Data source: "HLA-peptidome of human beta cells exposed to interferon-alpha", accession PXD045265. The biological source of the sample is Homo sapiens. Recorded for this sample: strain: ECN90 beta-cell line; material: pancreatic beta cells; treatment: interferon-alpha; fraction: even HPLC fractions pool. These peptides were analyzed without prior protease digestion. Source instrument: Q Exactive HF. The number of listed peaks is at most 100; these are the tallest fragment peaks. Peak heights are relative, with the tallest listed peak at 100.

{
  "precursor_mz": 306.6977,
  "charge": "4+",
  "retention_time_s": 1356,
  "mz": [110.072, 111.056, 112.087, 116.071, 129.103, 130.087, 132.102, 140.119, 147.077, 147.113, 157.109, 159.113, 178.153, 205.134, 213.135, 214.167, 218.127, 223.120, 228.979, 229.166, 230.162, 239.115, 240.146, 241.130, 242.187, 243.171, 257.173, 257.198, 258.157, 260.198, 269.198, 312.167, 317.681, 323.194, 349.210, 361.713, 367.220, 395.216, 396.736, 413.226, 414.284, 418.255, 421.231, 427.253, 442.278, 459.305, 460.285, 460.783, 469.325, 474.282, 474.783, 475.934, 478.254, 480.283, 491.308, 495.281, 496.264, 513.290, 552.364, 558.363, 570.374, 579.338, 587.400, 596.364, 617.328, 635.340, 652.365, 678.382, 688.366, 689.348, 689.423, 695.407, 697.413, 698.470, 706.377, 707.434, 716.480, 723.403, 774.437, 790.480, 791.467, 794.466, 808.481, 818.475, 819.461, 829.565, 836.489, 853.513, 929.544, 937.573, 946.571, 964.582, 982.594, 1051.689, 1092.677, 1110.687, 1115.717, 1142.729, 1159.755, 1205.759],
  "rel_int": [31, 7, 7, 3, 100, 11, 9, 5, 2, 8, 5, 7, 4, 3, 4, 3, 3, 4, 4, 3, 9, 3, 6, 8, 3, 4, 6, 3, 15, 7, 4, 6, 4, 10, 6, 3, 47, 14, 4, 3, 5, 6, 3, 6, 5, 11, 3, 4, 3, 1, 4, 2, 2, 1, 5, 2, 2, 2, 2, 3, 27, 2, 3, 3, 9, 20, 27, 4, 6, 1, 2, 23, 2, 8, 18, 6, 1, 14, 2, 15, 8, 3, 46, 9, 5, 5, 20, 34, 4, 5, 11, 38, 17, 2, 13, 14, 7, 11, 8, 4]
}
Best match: RTHTRALKKL - 99%
Modified residues: none; Error: -0.4 ppm; Share of listed intensity explained: 42%; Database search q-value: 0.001; Source protein: NFATC2-interacting protein (NFATC2IP, Q8NCF5); Residues: 210-219
Assigned peaks:
* 110.072 = H immonium
* 112.087 = R-NH3 immonium
* 132.102 = y1
* 218.127 = b5^3
* 230.162 = a2
* 240.146 = b2-H2O
* 241.130 = b2-NH3
* 242.187 = y2-H2O
* 243.171 = y2-NH3
* 258.157 = b2
* 260.198 = y2
* 317.681 = b5-H2O^2
* 367.220 = a3
* 395.216 = b3
* 442.278 = internal-TRAL
* 469.325 = internal-RALK
* 474.282 = b8-NH3^2
* 478.254 = b4-H2O
* 496.264 = b4
* 635.340 = b5-NH3
* 652.365 = b5
* 695.407 = a6
* 706.377 = b6-NH3
* 723.403 = b6
* 818.475 = b7-H2O
* 819.461 = b7-NH3
* 829.565 = y7
* 836.489 = b7
* 946.571 = b8-H2O
* 964.582 = b8
* 1092.677 = b9